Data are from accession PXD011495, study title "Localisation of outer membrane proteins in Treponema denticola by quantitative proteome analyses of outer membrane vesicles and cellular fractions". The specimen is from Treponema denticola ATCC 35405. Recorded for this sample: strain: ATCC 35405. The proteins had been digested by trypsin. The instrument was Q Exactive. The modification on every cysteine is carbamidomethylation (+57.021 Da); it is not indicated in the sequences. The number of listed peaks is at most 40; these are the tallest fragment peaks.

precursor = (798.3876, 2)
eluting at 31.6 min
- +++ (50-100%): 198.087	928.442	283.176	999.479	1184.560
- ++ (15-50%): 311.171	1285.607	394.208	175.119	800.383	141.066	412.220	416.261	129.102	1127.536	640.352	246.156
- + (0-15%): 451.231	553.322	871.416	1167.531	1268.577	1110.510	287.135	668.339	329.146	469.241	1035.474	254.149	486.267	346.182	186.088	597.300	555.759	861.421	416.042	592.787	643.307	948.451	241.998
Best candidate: [Delta:H(2)C(2)]-GGGLTGQAGACSHGIAR - 0.90
Calculated monoisotopic mass: 1594.7634 Da; Precursor mass error: -1.7 ppm; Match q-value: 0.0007; From protein: Small ribosomal subunit protein uS9 (rpsI, Q73PE6); Position in protein: 63-79; Observed mass: 1594.761 Da
Interpreted peaks: y1 = 175.119; y2 = 246.156; y4 = 416.261; y5 = 553.322; y6 = 640.352; y7 = 800.383; y8 = 871.416; y9 = 928.442; y10 = 999.479; y11 = 1127.536; y12 = 1184.560; y12^2 = 592.787; y13 = 1285.607; y13^2 = 643.307; b2 = 141.066; b3 = 198.087; b4 = 311.171; b5 = 412.220; b6 = 469.241; b7 = 597.300; b8 = 668.339; y11-17 = 1110.510; y11-17^2 = 555.759; y12-17 = 1167.531; y13-17 = 1268.577; b5-18 = 394.208; b6-18 = 451.231; a4 = 283.176; int(GQ) = 186.088; int(TGQ) = 287.135